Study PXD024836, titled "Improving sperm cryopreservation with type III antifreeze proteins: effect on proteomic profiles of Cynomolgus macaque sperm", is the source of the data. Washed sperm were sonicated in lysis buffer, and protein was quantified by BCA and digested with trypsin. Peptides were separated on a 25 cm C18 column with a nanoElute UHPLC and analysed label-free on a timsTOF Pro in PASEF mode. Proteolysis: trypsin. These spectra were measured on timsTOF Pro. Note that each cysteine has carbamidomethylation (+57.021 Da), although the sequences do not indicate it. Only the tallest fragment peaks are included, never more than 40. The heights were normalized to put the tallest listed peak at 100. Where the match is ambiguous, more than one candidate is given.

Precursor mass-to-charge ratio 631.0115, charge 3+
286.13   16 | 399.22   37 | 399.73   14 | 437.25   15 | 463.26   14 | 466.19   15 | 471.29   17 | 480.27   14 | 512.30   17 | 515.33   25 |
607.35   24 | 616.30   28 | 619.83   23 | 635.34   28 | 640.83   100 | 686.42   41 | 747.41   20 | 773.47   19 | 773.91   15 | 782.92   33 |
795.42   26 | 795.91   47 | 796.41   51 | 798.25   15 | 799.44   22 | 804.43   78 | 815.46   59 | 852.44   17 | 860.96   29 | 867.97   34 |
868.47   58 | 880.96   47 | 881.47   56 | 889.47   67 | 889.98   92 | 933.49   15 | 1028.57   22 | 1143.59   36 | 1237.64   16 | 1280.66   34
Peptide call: IGIDLVHDNVEK(carb)NLIR
Reliability: fairly confident, 90%
Modifications: carbamylation on K12
Formula: C82H139N25O26
Monoisotopic mass: 1890.0323 Da
Backbone bonds with an ion: 10 of 15
Neutral mass: 1890.013 Da
Assignments: 286.13 (internal-GID), 399.22 (b4), 512.30 (b5), 515.33 (y4), 640.83 (y10++), 686.42 (y5), 795.42 (y13-H2O++), 795.91 (y13-NH3++), 796.41 (y13-NH3++ iso1), 815.46 (y6), 852.44 (y14-NH3++), 860.96 (y14++), 880.96 (y15-NH3++), 881.47 (y15-NH3++ iso1), 889.47 (y15++), 889.98 (y15++ iso1), 1028.57 (y8), 1143.59 (y9), 1280.66 (y10)